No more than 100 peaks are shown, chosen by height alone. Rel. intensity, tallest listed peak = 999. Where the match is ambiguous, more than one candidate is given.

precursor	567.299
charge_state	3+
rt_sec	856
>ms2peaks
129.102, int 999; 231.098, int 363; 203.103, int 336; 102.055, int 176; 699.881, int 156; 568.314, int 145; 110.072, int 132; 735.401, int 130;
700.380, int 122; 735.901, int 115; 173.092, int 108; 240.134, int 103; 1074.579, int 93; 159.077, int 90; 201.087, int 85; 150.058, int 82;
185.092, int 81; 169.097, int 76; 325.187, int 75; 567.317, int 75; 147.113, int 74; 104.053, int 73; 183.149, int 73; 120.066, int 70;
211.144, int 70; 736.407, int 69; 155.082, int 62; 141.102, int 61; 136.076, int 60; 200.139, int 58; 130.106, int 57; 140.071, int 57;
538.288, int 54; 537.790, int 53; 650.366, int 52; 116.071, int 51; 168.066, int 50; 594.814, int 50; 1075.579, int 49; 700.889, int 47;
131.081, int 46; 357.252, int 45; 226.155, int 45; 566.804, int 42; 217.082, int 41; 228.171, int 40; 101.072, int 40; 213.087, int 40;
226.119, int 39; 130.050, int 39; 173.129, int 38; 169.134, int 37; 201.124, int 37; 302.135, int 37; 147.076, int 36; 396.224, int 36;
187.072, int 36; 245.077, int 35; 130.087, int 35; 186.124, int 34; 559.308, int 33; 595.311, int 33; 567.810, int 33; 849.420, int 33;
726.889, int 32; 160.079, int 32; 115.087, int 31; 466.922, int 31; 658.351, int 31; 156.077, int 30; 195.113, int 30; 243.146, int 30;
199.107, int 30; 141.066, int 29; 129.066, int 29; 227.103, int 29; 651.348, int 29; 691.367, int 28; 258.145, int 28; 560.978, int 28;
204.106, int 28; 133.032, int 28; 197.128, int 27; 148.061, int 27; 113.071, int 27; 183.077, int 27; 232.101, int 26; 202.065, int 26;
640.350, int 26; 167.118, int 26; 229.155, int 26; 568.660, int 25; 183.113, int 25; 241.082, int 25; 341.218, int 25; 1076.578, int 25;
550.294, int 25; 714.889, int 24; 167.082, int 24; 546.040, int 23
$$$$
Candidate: TEAPLNPKANREKMT
Confidence: 99%
Molecular formula: C71H122N22O24S | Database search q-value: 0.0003 | Measured neutral mass: 1698.875 Da | Order not fixed by the main ion series: T1-E2, P7-K8, A9-M14
Fragment annotation: y1 120.07; y7 849.42; y9 1074.58; y9^2 537.79; y10^2 594.81; y11^2 651.35; y12^2 699.88; y12^3 466.92; y13^2 735.40; b2 231.10; b3 302.14; y1-18 102.06; y12-17^2 691.37; y13-17^2 726.89; b2-18 213.09; a2 203.10; int(PLN) 325.19; int(APLN) 396.22; immonium M 104.05; a2 13C 204.11; b2 13C 232.10; y9^2 13C 538.29; y10^2 13C 595.31; y12^2 13C 700.38; y13^2 13C 735.90; y13^2 13C2 736.41; y9 13C 1075.58; y9 13C2 1076.58

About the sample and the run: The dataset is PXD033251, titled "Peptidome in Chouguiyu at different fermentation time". Organism(s): Siniperca chuatsi. Experimental condition: material: fermented fish (Chouguiyu); treatment: spontaneous fermentation; time: 8 days fermentation; extract: peptide extract (0.01 M HCl, ethanol deproteinised). Note that the peptides were measured with no protease digestion. The fragmentation method was HCD, and the measurements were made on Q Exactive HF.